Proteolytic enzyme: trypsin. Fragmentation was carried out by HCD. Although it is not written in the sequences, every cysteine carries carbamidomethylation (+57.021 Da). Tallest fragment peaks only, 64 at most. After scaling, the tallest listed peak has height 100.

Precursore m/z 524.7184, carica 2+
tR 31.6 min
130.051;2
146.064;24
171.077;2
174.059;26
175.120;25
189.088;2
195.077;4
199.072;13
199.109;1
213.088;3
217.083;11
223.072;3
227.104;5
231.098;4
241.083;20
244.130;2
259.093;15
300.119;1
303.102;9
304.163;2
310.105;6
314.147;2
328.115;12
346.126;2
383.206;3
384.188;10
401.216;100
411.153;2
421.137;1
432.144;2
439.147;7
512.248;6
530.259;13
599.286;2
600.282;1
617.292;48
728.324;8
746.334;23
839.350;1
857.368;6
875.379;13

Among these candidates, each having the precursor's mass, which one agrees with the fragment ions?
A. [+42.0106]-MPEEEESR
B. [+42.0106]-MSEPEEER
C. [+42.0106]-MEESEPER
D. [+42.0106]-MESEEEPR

[+42.0106]-MEESEPER, choice C. Match counts for b and y ions: 3 for A, 4 for B, 10 for C and 7 for D.

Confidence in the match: 99%
Fragment annotation:
y3 401.216
y5 617.292
b1 174.059
y1 175.120
a1 146.064
y6 746.334
int. EE-H2O 241.083
int. EE 259.093
y7 875.379
y4 530.259
int. ES-H2O 199.072
int. EES-H2O 328.115
int. ES 217.083
y3-NH3 384.188
b2 303.102
y6-H2O 728.324
y4-H2O 512.248
y7-H2O 857.368
int. EP 227.104
int. EE-CO 231.098
y3-H2O 383.206
y5-H2O 599.286
y2 304.163
b3 432.144
int. ES-CO 189.088
int. EES 346.126
int. EP-CO 199.109